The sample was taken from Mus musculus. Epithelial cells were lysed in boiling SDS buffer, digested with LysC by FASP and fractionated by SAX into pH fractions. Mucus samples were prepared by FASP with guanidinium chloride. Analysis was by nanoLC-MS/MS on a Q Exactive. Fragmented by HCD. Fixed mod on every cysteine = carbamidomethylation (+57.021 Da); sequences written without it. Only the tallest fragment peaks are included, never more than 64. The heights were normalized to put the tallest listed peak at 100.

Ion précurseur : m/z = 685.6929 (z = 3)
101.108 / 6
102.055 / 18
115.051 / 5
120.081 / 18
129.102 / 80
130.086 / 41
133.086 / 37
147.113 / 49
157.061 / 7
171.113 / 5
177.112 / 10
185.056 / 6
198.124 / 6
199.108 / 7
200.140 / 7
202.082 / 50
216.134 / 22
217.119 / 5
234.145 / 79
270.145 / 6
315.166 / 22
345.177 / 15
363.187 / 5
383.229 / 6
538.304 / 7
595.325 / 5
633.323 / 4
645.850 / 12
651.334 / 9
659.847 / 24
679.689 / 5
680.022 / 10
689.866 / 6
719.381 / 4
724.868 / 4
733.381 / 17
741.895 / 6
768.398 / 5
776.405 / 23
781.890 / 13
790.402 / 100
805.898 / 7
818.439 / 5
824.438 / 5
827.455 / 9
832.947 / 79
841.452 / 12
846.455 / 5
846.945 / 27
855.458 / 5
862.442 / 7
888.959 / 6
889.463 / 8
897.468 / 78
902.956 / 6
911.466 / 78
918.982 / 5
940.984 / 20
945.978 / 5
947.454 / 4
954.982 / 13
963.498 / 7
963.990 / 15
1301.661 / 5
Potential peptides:
1. SNLLSRFTRNEFNLESK	99%
Error: +1.2 ppm; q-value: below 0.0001; Measured neutral mass: 2054.057 Da
Marked peaks:
101.108,imm(K)
102.055,imm(E)
120.081,imm(F)
129.102,y1-H2O
130.086,y1-NH3
147.113,y1
185.056,b2-NH3
202.082,b2
216.134,y2-H2O
217.119,y2-NH3
234.145,y2
315.166,b3
345.177,y3-H2O
363.187,y3
538.304,b9++
595.325,b10++
651.334,b11-NH3++
659.847,b11++
679.689,precursor-H2O+++
680.022,precursor-NH3+++
724.868,b12-NH3++
733.381,b12++
781.890,b13-NH3++
790.402,b13++
805.898,y13-NH3++
846.945,b14++
862.442,y14-NH3++
902.956,b15-NH3++
911.466,b15++
918.982,y15-NH3++
945.978,b16-H2O++
954.982,b16++
1301.661,b11-NH3